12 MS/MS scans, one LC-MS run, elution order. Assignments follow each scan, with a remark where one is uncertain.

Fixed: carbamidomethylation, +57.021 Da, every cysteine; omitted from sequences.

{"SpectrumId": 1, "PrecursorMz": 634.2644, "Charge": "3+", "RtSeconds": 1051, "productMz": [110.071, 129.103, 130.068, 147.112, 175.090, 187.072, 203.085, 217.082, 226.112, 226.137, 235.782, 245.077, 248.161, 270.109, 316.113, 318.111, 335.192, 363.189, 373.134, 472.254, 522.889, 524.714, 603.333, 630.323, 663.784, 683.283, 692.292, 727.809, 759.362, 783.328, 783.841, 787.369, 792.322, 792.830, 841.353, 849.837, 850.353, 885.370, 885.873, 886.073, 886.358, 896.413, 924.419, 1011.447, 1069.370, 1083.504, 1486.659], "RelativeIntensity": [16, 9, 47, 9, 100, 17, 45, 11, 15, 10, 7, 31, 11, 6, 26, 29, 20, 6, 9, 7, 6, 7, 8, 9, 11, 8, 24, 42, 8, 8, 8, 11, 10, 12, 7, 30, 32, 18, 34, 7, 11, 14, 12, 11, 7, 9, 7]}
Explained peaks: y1 (147.112), y2 (248.161), y3 (335.192), y4 (472.254), y6 (630.323), y7 (759.362), y8 (896.413), y9 (1011.447), y12 2+ (663.784), y13 2+ (692.292), y14 2+ (727.809), y15 2+ (792.322), y16 2+ (849.837), y17 2+ (885.370), b2 (203.085), b3 (318.111), y1-H2O (129.103), y13-H2O 2+ (683.283), y15-H2O 2+ (783.328), a2 (175.090), int. AD (187.072), int. DE-CO (217.082), int. DE (245.077), int. ADE (316.113), int. DEAG (373.134), immonium H (110.071), y15 2+ isotope (792.830), y17 2+ isotope (885.873)
Matches:
* MADEAGS(fo)EADHEGTHSTK	0.85
Matched intensity: 72% | Precursor neutral mass: 1899.771 Da | Stretches of unproven order: S7-A9, G13-T14

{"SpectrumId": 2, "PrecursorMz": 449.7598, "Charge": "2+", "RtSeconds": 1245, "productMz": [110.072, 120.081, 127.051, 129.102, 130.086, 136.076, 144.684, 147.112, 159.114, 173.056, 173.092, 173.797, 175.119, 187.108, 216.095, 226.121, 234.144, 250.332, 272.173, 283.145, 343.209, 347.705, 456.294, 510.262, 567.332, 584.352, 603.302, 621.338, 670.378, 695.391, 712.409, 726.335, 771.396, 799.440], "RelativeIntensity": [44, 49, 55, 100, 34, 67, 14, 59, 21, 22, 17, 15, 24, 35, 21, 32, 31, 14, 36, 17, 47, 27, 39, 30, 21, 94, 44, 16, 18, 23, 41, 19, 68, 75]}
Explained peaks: y1 (175.119), y2 (272.173), y3 (343.209), y4 (456.294), y5 (584.352), y6 (712.409), y7 (799.440), b2 (187.108), y6-NH3 (695.391), a2 (159.114)
Matches:
* VSQQLAPR	0.99
Matched intensity: 34% | Precursor neutral mass: 897.505 Da | Specificity: one end was not made by the enzyme | Stretches of unproven order: none

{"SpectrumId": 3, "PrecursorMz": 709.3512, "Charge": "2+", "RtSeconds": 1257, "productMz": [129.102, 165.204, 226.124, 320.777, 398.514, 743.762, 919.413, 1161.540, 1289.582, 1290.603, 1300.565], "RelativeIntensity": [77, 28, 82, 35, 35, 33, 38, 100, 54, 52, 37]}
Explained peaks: y8 (919.413), y10 (1161.540), y11 (1289.582)
Matches:
* KQELS(fo)EAEQATR	0.25
* KQELSEAEQAT(fo)R	0.15
Precursor neutral mass: 1416.688 Da

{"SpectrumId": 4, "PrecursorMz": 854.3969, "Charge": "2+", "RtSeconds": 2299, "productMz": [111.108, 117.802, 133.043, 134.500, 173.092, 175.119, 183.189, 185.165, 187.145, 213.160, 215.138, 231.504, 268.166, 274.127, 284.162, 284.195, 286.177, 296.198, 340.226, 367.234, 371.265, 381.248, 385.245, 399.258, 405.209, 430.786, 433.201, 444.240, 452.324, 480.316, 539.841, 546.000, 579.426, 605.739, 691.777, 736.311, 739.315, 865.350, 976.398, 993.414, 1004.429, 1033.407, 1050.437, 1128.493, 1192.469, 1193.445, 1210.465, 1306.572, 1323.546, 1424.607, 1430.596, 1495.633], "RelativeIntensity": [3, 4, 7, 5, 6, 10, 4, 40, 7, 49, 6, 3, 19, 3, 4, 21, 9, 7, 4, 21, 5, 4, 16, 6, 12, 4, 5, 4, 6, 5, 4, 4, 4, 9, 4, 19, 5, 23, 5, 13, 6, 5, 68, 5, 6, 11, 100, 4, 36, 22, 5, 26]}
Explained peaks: y1 (175.119), y3 (405.209), y6 (736.311), y7 (865.350), y8 (993.414), y9 (1050.437), y10 (1210.465), y10 2+ (605.739), y11 (1323.546), y12 (1424.607), y13 (1495.633), b2 (213.160), b3 (284.195), b4 (385.245), y9-NH3 (1033.407), y10-NH3 (1193.445), y13-H2O 2+ (739.315), b4-H2O (367.234), b5-H2O (480.316), a2 (185.165), int. AT (173.092), int. TL-CO (187.145), int. TL (215.138), int. LAT-H2O (268.166), int. LAT (286.177), int. LATL (399.258), immonium C(cam) (133.043)
Matches:
* VLATLCGQES(fo)TDTER	0.50
* VLATLCGQEST(fo)DTER	0.30
* VLATLCGQESTDT(fo)ER	0.05
Precursor neutral mass: 1706.779 Da

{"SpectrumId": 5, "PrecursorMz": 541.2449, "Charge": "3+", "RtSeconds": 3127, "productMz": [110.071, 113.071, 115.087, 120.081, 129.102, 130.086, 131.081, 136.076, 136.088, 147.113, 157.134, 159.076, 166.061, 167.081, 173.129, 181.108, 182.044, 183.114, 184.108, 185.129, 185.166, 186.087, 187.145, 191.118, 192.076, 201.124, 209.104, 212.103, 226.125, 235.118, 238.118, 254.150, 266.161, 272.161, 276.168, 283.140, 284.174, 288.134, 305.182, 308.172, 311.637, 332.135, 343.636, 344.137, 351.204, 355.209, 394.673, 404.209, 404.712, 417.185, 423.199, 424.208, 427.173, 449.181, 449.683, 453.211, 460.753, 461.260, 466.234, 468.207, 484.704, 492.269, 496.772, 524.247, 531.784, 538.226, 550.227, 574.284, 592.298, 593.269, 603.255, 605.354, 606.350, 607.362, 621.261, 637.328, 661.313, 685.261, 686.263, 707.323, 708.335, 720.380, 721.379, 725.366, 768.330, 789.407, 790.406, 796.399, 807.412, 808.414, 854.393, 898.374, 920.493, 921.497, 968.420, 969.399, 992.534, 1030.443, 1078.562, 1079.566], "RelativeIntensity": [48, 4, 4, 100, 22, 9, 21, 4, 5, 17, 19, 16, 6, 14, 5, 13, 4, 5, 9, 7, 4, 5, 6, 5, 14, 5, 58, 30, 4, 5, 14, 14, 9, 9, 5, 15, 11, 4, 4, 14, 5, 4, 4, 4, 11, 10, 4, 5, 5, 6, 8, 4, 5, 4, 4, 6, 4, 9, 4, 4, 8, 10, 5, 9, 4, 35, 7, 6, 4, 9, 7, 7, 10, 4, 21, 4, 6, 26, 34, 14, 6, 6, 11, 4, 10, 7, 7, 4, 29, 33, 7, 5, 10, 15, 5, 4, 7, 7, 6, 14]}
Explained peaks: y1 (147.113), y3 (305.182), y6 (592.298), y7 (707.323), y8 (854.393), b2 (235.118), b5 (550.227), b6 (621.261), b7 (768.330), b9 (1030.443), y1-H2O (129.102), y1-NH3 (130.086), y6-H2O (574.284), y6-NH3 2+ (288.134), b3-H2O (332.135), b6-H2O (603.255), a6 (593.269), immonium H (110.071), immonium F (120.081)
Matches:
* HPDEAAFFDTAS(fo)TGK	0.45
* HPDEAAFFDT(fo)ASTGK	0.25
Precursor neutral mass: 1620.713 Da

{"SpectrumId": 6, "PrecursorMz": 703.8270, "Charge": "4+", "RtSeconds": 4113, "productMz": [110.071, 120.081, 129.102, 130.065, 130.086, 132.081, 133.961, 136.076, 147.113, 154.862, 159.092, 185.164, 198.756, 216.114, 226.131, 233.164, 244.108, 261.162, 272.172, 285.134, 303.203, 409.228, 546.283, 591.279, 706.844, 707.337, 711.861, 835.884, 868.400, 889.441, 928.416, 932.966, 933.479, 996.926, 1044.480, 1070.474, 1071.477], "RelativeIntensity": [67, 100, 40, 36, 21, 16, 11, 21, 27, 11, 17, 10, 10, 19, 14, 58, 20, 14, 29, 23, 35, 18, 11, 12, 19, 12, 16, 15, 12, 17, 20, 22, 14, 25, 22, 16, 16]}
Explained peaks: y1 (147.113), y3 (303.203), y10 (1044.480), y11 2+ (591.279), y17 2+ (928.416), y18 2+ (996.926), y19 2+ (1070.474), b2 (261.162), y1-H2O (129.102), y1-NH3 (130.086), a2 (233.164), int. WG-CO (216.114), int. WG (244.108), int. FH (285.134), immonium H (110.071), immonium F (120.081), immonium W (159.092)
Matches:
* LFQFHFHWGSTNEHGSEH(ox)TVDGVK	0.30
Precursor neutral mass: 2811.279 Da

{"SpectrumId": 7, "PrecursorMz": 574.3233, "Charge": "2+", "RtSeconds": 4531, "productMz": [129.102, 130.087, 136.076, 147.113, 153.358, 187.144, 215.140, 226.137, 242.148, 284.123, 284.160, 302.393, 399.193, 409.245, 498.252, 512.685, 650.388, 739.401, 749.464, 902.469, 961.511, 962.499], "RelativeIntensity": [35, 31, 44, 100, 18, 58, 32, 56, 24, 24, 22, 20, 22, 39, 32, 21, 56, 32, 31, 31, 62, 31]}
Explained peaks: y1 (147.113), y3 (409.245), y5 (650.388), y6 (749.464), b2 (215.140), b3 (284.160), b4 (399.193), b5 (498.252), b7 (739.401), b8 (902.469), y1-H2O (129.102), y1-NH3 (130.087), a2 (187.144), int. S(-h2o)DV (284.123), immonium Y (136.076)
Matches:
* TLS(-h2o)DVLQYVK	0.55
* TLSD(-h2o)VLQYVK	0.35
Precursor neutral mass: 1146.632 Da

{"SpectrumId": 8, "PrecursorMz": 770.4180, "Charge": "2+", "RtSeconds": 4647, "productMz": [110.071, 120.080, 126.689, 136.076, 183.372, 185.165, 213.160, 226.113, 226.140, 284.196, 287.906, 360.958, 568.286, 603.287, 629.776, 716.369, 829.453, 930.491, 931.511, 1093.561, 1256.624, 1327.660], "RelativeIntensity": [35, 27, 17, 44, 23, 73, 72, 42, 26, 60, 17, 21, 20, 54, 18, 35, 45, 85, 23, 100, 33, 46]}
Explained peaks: y6 (603.287), y7 (716.369), y8 (829.453), y9 (930.491), y10 (1093.561), y11 (1256.624), y12 (1327.660), b2 (213.160), b3 (284.196), a2 (185.165), immonium Y (136.076)
Matches:
* LVAYYTLIGAS(fo)GQR	0.80
Precursor neutral mass: 1538.821 Da

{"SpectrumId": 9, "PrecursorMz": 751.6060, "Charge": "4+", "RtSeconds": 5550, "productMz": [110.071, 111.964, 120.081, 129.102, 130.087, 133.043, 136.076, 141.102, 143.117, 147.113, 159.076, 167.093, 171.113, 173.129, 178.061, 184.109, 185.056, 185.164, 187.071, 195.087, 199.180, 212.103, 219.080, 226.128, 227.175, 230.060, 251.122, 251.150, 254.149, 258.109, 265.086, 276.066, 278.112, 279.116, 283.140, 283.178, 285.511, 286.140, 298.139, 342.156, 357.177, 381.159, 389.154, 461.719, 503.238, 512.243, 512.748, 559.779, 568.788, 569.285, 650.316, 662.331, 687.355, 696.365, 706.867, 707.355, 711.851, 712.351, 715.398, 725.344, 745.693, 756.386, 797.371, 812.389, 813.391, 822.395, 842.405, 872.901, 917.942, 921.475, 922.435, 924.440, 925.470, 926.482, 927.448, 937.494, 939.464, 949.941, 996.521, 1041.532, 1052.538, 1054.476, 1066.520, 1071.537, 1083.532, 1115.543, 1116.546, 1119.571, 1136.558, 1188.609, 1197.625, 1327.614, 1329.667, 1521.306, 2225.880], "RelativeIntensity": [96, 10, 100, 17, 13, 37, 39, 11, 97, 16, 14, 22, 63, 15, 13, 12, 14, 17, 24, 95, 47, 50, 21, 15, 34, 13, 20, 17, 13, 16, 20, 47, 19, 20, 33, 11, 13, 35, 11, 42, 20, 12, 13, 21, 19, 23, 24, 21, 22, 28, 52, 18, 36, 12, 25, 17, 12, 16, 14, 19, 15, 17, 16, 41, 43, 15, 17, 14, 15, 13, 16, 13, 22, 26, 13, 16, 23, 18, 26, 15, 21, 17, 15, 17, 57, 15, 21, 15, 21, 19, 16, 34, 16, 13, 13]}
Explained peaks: y2 (265.086), b2 (195.087), b3 (342.156), b8 (922.435), b8 2+ (461.719), b9 2+ (512.243), b10 (1136.558), b10 2+ (568.788), b11 2+ (650.316), b12 2+ (706.867), b9-H2O 2+ (503.238), b10-H2O 2+ (559.779), a2 (167.093), immonium H (110.071), immonium F (120.081), immonium C(cam) (133.043), immonium Y (136.076), b9 2+ isotope (512.748), b10 2+ isotope (569.285)
Matches:
* GHFLSGWHTIYLPDCRPLTVLCDMD	0.90
Matched intensity: 31% | Precursor neutral mass: 3002.395 Da | Specificity: one end was not made by the enzyme | Stretches of unproven order: G1-H2, L4-H8, P13-D23, M24-D25

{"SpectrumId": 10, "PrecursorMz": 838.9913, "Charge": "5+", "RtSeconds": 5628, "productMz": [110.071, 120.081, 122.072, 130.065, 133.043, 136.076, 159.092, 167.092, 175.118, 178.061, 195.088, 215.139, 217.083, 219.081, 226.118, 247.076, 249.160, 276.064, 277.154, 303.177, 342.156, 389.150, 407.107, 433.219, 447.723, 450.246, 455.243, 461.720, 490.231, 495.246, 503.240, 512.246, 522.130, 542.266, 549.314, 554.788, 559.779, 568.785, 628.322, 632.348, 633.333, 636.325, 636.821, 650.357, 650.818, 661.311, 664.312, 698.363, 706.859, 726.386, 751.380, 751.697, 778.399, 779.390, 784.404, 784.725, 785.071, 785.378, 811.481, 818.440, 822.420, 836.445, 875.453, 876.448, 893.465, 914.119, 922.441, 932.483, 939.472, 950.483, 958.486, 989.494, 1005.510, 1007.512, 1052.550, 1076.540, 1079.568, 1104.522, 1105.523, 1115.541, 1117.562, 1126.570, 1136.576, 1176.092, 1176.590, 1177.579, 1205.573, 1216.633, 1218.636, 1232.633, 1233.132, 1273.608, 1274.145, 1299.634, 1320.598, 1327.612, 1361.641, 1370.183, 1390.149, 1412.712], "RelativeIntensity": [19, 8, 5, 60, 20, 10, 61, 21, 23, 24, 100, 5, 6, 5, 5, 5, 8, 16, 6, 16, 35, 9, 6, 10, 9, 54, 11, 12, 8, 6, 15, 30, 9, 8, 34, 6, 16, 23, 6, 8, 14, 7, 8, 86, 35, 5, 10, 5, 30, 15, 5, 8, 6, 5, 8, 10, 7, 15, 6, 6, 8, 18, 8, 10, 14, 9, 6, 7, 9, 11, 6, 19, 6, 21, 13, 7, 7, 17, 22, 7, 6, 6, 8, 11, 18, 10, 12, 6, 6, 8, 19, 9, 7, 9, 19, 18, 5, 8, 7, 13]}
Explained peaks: -
Matches: unknown
Precursor neutral mass: 4189.920 Da

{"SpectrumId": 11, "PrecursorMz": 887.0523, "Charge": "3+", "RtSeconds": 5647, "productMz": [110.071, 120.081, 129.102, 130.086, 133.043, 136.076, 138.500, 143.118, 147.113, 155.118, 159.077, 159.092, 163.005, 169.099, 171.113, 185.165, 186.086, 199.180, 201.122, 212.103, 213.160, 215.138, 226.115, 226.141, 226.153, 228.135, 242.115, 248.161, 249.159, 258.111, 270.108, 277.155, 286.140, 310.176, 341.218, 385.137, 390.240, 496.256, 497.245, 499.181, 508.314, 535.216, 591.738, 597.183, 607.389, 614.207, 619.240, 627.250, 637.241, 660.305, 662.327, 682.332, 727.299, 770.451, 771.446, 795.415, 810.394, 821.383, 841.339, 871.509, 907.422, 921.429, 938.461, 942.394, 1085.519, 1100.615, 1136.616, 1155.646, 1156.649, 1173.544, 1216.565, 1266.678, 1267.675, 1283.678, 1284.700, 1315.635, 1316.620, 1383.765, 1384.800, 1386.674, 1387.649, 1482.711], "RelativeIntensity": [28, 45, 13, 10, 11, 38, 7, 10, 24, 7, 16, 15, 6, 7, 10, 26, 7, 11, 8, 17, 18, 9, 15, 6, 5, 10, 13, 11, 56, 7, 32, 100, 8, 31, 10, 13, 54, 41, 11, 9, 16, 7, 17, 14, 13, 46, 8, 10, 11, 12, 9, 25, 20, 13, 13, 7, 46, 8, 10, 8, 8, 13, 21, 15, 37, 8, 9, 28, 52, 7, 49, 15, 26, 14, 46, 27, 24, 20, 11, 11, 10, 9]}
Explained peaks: y1 (147.113), y2 (310.176), y3 (496.256), y4 (682.332), y6 (810.394), y7 (938.461), y8 (1085.519), y9 (1216.565), y10 (1315.635), y11 (1386.674), b2 (270.108), b3 (385.137), b4 (499.181), b5 (614.207), b6 (727.299), b7 (841.339), b8 (942.394), y1-H2O (129.102), y1-NH3 (130.086), y7-NH3 (921.429), b5-NH3 (597.183), a2 (242.115), immonium F (120.081), immonium C(cam) (133.043), immonium Y (136.076), immonium W (159.092)
Matches:
* (+26)-DQDNDLNTGNCAVMFQGAWWYK	0.80
Precursor neutral mass: 2658.135 Da

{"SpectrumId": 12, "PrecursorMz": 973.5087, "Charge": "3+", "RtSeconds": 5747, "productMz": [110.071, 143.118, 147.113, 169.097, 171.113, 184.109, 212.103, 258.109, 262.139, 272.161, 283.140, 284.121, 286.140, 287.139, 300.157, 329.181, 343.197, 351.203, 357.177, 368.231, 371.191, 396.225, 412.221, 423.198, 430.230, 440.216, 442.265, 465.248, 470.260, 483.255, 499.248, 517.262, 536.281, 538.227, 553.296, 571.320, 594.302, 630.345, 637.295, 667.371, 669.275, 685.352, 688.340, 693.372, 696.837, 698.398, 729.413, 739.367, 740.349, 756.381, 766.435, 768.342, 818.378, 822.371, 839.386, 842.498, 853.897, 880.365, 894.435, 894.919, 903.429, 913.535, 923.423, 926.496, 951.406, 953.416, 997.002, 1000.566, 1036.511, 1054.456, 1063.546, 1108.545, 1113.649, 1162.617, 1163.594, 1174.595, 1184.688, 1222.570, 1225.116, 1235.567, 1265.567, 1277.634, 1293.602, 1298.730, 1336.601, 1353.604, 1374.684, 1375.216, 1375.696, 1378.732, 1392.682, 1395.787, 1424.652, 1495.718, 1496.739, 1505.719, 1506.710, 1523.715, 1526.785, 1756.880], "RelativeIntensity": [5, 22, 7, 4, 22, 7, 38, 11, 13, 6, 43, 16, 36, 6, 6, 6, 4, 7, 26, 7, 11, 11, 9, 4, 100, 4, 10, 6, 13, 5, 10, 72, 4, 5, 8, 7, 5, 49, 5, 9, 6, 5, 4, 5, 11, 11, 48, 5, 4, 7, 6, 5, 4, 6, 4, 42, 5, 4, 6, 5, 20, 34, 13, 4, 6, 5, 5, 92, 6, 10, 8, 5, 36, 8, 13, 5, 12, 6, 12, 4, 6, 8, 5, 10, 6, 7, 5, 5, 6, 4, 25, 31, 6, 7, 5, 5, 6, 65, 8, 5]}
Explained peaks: -
Matches: no confident match
Precursor neutral mass: 2917.504 Da

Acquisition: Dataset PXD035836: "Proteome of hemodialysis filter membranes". This one is from Homo sapiens. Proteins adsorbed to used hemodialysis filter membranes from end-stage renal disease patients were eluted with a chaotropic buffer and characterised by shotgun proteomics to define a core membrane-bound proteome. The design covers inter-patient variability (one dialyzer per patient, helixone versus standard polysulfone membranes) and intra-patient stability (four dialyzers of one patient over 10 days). Digestion protease: trypsin. Dissociation method: HCD.